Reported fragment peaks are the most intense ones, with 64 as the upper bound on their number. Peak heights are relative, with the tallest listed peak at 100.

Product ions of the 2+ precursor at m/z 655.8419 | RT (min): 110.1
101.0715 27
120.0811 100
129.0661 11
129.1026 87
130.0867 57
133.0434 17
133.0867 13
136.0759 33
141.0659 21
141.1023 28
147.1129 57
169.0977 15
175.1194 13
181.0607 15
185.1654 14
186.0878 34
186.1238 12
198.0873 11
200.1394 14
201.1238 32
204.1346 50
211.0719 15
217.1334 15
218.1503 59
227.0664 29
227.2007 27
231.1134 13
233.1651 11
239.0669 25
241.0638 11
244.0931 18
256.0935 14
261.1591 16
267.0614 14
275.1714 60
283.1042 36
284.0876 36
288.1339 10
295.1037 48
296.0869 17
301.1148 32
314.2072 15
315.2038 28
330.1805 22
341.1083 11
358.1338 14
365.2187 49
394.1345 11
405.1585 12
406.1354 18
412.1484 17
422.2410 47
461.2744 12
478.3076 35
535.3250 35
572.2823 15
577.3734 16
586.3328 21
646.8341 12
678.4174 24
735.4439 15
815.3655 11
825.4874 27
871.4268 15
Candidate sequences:
1. [Carbamidomethyl]-QDGQFTVLFAK (weak)
2. QD[Carbamidomethyl]GQFTVLFAK (very weak)
Protein match: Alpha-2-HS-glycoprotein (AHSG, A0A8C0P2U0)
Organism: Canis lupus
Neutral mass: 1309.669 Da
Fragment assignments, assuming the first: imm. Q 101.0715; imm. F 120.0811; y1-H2O+ 129.1026; y1-NH3+ 130.0867; y1+ 147.1129; b1+ 186.0878; y2-H2O+ 200.1394; y2-NH3+ 201.1238; y2+ 218.1503; b2-H2O+ 283.1042; b2-NH3+ 284.0876; b2+ 301.1148; int TVL 314.2072; b3-NH3+ 341.1083; b3+ 358.1338; y3+ 365.2187; y4-NH3+ 461.2744; y4+ 478.3076; y5+ 577.3734; prec-H2O++ 646.8341; y6+ 678.4174; b7-H2O+ 815.3655; y7+ 825.4874

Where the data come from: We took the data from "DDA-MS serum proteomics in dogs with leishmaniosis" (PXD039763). Origin (species): Canis lupus familiaris. Conditions of this sample: material: serum; extract: SCX elution 100 mM NH4HCO3. Proteins were subjected to digestion with trypsin. The experiment used Q Exactive as its mass spectrometer.